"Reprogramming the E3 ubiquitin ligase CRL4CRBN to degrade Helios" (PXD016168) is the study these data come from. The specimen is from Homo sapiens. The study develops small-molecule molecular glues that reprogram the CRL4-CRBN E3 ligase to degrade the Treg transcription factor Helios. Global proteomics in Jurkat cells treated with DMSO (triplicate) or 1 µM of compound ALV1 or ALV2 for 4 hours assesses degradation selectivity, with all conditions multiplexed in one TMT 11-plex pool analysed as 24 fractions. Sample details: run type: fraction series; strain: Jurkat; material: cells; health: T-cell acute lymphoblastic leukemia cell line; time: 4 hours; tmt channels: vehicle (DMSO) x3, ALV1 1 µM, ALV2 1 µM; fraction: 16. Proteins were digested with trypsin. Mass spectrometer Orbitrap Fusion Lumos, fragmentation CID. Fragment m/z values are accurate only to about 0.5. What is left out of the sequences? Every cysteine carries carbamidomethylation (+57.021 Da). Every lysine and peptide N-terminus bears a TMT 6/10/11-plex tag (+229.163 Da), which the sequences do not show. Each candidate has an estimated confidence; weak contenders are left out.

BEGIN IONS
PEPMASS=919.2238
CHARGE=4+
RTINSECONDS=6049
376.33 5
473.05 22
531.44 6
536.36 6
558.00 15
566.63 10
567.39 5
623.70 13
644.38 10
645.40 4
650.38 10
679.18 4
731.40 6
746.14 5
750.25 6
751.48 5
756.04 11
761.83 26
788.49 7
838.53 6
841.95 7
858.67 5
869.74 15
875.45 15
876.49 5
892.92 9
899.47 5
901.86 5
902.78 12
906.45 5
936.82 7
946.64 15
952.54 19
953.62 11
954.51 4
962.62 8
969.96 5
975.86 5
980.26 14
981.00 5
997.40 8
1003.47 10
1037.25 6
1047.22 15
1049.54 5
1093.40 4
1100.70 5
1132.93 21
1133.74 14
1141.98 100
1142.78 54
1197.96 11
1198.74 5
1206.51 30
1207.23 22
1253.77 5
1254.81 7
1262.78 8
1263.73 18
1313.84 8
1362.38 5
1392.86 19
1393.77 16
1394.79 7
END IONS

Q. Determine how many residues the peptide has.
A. Peptide length = 31 residues.

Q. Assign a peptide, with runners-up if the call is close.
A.
1) TAELSGSSSTLEPIISSSAHHVTTVNSTNCK (confidence 99%)

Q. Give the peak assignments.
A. 531.44 [b3] | 536.36 [y2] | 644.38 [b4] | 645.40 [b4 13C] | 650.38 [y3] | 731.40 [b5] | 761.83 [y19^3] | 788.49 [b6] | 838.53 [y5] | 858.67 [b15^2] | 875.45 [b7] | 876.49 [b7 13C] | 892.92 [y14^2 or b16-H2O^2] | 952.54 [y6] | 953.62 [y6 13C] | 962.62 [b8] | 980.26 [y16^2 or b18-H2O^2] | 1047.22 [b29^3] | 1049.54 [b9] | 1141.98 [y19^2] | 1206.51 [y20^2] | 1262.78 [y21^2] | 1263.73 [b11] | 1392.86 [b12] | 1393.77 [b12 13C]

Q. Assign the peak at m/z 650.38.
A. m/z 650.38 = y3; the last 3 residues (NCK), charge 1+.

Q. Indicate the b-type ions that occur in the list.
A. b3, b4, b5, b6, b7, b8, b9, b11, b12, b15 and b29.

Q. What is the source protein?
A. Nuclear pore complex protein Nup153 (NUP153, P49790), residues 556 to 586.